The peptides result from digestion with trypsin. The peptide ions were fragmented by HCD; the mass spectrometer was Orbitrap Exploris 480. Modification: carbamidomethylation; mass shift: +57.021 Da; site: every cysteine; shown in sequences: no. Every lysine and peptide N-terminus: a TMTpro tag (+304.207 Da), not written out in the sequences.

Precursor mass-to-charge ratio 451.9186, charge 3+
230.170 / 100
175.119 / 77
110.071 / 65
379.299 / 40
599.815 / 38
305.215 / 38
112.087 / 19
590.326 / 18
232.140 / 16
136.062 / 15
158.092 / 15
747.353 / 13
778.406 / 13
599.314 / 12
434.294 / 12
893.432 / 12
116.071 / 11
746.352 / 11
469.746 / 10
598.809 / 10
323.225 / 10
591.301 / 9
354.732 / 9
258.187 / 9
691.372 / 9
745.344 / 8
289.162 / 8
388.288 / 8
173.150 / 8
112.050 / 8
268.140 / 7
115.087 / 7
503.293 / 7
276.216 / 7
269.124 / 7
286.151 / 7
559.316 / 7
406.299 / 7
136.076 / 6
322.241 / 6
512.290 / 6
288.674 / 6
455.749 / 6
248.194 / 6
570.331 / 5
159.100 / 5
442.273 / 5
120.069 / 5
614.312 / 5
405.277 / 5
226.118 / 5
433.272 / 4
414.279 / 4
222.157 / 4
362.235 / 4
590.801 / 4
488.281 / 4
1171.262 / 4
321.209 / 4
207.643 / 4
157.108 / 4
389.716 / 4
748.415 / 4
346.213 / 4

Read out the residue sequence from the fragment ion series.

For the precursor at m/z 451.9186 in charge state 3+, the neutral mass is 1352.734 Da.

y series, C-terminal end first, starting from the mass of water plus a proton (19.018):
y1 175.119: +156.101 = R
y? 503.293: +328.174 = residues left unassigned
y? 590.326: +87.033 = S
y? 691.372: +101.046 = T
y? 778.406: +87.034 = S
y? 893.432: +115.026 = D
Between the last y ion and the whole peptide (MH+): 460.31 = R with the terminal +304.21

The steps fix RDSTS[328.174]R, where a mass stands for residues that they leave open.

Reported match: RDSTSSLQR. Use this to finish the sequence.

The gap of 328.174 is SLQ, calculated 328.175.
The peptide's calculated mass is 1352.733 Da.

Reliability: very high
Explained peaks: 175.12 is y1; 305.22 is cleaved tag; 112.09 is imm R-NH3; 590.33 is y5; 158.09 is y1-NH3; 778.41 is y7; 893.43 is y8; 469.75 is b6++; 691.37 is y6; 503.29 is y4; 286.15 is y2-NH3; 559.32 is b2-NH3; 288.67 is b2++; 157.11 is y1-H2O